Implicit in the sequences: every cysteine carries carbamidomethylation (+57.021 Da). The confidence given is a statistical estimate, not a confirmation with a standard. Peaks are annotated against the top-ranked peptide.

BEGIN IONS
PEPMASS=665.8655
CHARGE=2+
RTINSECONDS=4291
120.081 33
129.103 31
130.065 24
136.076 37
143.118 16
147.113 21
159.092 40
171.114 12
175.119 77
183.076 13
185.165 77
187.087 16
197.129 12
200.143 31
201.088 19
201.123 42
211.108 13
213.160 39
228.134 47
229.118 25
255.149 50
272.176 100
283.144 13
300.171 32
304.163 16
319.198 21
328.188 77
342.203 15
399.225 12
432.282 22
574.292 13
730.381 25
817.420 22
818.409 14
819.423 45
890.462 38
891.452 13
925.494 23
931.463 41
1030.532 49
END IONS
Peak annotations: [(147.113, "y1 +K"), (319.198, "y3 +TA"), (432.282, "y4 +L"), (819.423, "y9"), (890.462, "y10 +A"), (213.160, "b2 +VL"), (328.188, "b3 +D"), (129.103, "y1-H2O"), (201.123, "y2-NH3"), (185.165, "a2"), (342.203, "int. LDL")]
Putative peptide: VLDLAGGTGDLTAK
How sure: secure, 99%
Lower-ranked matches: none found
Modifications: none | Formula: C57H99N15O21 | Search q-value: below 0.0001 | Protein match: Ubiquinone/menaquinone biosynthesis C-methyltransferase UbiE (ubiE, B4EWC9) | Species: Proteus mirabilis | Measured neutral mass: 1329.716 Da | Order not shown by the fragments: V1-L2, G6-D10, T12-A13

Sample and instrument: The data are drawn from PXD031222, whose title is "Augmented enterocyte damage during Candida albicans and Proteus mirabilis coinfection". Species listed for the study: Candida albicans and Proteus mirabilis HI4320. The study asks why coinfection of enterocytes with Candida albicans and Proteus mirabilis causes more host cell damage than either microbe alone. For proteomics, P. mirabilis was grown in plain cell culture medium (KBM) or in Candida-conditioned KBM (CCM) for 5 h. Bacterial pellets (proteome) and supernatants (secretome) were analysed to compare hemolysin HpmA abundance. The sample: strain: HI4320; medium: KBM cell culture medium; treatment: none (unconditioned medium); time: 5 h. Enzyme: trypsin. Spectra from Q Exactive HF.